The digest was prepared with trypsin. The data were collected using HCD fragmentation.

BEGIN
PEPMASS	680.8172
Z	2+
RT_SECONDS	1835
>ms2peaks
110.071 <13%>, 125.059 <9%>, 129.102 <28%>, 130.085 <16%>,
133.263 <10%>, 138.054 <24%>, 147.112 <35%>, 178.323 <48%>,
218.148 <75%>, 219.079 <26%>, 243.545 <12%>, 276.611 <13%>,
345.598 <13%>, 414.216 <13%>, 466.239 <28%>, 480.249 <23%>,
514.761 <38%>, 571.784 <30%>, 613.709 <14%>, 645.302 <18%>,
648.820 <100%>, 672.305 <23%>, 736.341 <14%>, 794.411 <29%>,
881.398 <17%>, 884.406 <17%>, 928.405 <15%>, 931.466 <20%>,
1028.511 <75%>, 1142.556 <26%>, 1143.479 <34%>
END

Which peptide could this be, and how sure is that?
1. AM(ox)NPHNTVFDAK, probability 99%

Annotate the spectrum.
648.820: precursor-CH4SO²⁺; 218.148: y2; 1028.511: y9; 514.761: y9²⁺; 147.112: y1; 1143.479: b10; 571.784: y10²⁺; 794.411: y7; 466.239: y8²⁺; 129.102: y1-H2O; 219.079: b2; 1142.556: y10; 480.249: y4; 672.305: precursor-NH3²⁺; 931.466: y8; 645.302: y11²⁺; 881.398: b8; 130.085: y1-NH3; 110.071: Imm-H